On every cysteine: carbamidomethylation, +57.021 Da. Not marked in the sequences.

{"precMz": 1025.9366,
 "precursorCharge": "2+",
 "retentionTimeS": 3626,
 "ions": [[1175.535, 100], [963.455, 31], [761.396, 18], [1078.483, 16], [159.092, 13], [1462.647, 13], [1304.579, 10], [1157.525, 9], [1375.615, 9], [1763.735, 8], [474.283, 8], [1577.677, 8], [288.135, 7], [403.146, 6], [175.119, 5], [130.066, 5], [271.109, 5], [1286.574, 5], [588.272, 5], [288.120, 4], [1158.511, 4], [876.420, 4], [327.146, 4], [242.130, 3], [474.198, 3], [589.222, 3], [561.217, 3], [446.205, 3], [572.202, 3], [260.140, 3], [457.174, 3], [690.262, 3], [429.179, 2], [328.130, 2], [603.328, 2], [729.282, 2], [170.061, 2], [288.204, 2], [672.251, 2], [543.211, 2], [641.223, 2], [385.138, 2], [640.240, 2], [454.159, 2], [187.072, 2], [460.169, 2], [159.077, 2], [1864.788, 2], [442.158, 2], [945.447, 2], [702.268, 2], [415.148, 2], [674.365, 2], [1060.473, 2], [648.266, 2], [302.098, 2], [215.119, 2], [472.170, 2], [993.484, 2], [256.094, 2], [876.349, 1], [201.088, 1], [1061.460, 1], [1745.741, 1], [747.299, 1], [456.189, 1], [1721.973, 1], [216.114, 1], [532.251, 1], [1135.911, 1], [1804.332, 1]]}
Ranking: {"WTGEDSAEPN(deam)SDSAEWIR": 0.99}
Modified residues: deamidation on N10
Monoisotopic mass: 2049.8552 Da
Explained intensity: 84%
Cleavages seen: 16 of 17
Protein's organism: Homo sapiens
Stretches of unproven order: G3-E4
Ions assigned:
ion	m/z
int. TG	159.077
immonium W	159.092
y1	175.119
int. GE	187.072
int. AE	201.088
a2	260.140
int. TGE	288.120
b2	288.135
y2	288.204
int. GED	302.098
b3-H2O	327.146
int. TGED	403.146
int. PN(deam)SD	415.148
a4	446.205
b4-H2O	456.189
b4	474.198
y3	474.283
y10++	588.272
b5	589.222
y4	603.328
y5	674.365
b7-H2O	729.282
b7	747.299
y6	761.396
y7	876.420
y8-H2O	945.447
y8	963.455
y9-H2O	1060.473
y9-NH3	1061.460
y9	1078.483
y10-H2O	1157.525
y10-NH3	1158.511
y10	1175.535
y11-H2O	1286.574
y11	1304.579
y12	1375.615
y13	1462.647
y14	1577.677
y16-H2O	1745.741
y16	1763.735
y17	1864.788

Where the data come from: The sample originates from Homo sapiens. Experimental condition: clinical group: histologically normal; time: adult; material: prostate; extract: SDS-PAGE gel protein fractionation; method: gel fractionation, LTQ Orbitrap Elite; fraction: 18. Frag. method: HCD.